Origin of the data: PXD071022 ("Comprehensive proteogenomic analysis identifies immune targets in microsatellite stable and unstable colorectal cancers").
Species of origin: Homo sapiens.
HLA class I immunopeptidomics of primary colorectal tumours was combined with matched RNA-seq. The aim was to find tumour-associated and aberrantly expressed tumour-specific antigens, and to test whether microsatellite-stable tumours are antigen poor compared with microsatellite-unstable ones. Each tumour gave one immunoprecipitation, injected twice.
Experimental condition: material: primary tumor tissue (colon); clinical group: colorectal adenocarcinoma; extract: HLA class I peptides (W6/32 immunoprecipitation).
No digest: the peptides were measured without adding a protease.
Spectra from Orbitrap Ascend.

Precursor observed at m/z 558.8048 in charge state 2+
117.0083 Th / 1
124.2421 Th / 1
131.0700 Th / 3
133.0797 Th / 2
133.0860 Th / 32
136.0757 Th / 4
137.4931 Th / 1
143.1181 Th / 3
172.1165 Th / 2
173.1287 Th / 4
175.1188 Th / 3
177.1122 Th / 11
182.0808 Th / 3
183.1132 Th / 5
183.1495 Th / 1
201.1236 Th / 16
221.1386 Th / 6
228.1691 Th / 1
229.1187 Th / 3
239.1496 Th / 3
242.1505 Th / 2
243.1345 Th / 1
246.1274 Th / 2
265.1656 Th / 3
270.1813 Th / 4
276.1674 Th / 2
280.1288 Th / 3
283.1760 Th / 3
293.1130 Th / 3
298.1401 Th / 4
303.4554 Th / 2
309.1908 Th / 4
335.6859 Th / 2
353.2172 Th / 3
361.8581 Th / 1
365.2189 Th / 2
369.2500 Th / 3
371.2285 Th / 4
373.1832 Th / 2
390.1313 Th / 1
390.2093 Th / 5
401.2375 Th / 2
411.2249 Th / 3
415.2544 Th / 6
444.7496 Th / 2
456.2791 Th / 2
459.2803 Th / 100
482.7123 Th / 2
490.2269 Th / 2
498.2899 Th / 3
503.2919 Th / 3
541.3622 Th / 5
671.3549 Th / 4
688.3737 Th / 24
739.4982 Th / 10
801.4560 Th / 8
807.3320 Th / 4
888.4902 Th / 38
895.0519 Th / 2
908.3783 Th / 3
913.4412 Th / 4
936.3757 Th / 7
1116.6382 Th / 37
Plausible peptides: {"EVSLQGINTR": "almost certain, 99%"}
Modified residues: none; Calculated monoisotopic mass: 1115.5935 Da; Matched intensity: 28%; Bond coverage: 7 of 9; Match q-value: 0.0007; Protein match: Actin-binding protein WASF2 (WASF2, Q9Y6W5); Position in protein: 88-97; Measured neutral mass: 1115.595 Da
Ion assignments:
117.0083 Th / 1 = unassigned
124.2421 Th / 1 = unassigned
131.0700 Th / 3 = unassigned
133.0797 Th / 2 = unassigned
133.0860 Th / 32 = unassigned
136.0757 Th / 4 = unassigned
137.4931 Th / 1 = unassigned
143.1181 Th / 3 = unassigned
172.1165 Th / 2 = unassigned
173.1287 Th / 4 = unassigned
175.1188 Th / 3 = y1
177.1122 Th / 11 = unassigned
182.0808 Th / 3 = unassigned
183.1132 Th / 5 = unassigned
183.1495 Th / 1 = unassigned
201.1236 Th / 16 = a2
221.1386 Th / 6 = unassigned
228.1691 Th / 1 = unassigned
229.1187 Th / 3 = b2
239.1496 Th / 3 = unassigned
242.1505 Th / 2 = unassigned
243.1345 Th / 1 = unassigned
246.1274 Th / 2 = unassigned
265.1656 Th / 3 = unassigned
270.1813 Th / 4 = unassigned
276.1674 Th / 2 = y2
280.1288 Th / 3 = unassigned
283.1760 Th / 3 = unassigned
293.1130 Th / 3 = unassigned
298.1401 Th / 4 = b3-18
303.4554 Th / 2 = unassigned
309.1908 Th / 4 = unassigned
335.6859 Th / 2 = y6-18^2
353.2172 Th / 3 = unassigned
361.8581 Th / 1 = unassigned
365.2189 Th / 2 = unassigned
369.2500 Th / 3 = unassigned
371.2285 Th / 4 = unassigned
373.1832 Th / 2 = y3-17
390.1313 Th / 1 = unassigned
390.2093 Th / 5 = y3
401.2375 Th / 2 = y7^2
411.2249 Th / 3 = b4-18
415.2544 Th / 6 = unassigned
444.7496 Th / 2 = y8^2
456.2791 Th / 2 = unassigned
459.2803 Th / 100 = unassigned
482.7123 Th / 2 = unassigned
490.2269 Th / 2 = unassigned
498.2899 Th / 3 = unassigned
503.2919 Th / 3 = y4
541.3622 Th / 5 = unassigned
671.3549 Th / 4 = y6-17
688.3737 Th / 24 = y6
739.4982 Th / 10 = unassigned
801.4560 Th / 8 = y7
807.3320 Th / 4 = unassigned
888.4902 Th / 38 = y8
895.0519 Th / 2 = unassigned
908.3783 Th / 3 = unassigned
913.4412 Th / 4 = unassigned
936.3757 Th / 7 = unassigned
1116.6382 Th / 37 = unassigned